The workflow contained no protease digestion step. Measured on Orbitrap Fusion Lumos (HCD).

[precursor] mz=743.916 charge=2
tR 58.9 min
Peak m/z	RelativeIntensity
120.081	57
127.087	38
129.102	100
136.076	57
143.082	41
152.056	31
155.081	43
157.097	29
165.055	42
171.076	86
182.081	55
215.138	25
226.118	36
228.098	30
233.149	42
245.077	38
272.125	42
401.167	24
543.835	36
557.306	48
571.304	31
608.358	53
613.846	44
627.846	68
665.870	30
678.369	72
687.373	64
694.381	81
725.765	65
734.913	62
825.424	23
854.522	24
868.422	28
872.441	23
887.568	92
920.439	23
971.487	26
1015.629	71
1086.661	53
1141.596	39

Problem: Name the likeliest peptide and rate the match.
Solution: VGDEAQSKRGILTL
Confidence: almost certain, 99%

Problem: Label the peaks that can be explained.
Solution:
129.102 a2
157.097 b2
215.138 y2-H2O
233.149 y2
245.077 int. DE
272.125 b3
401.167 b4
543.835 y10^2
571.304 b11^2
608.358 y11^2
627.846 b12^2
665.870 y12^2
678.369 b13^2
694.381 y13^2
734.913 parent-H2O^2
887.568 y8
971.487 b9
1015.629 y9
1086.661 y10
1141.596 b11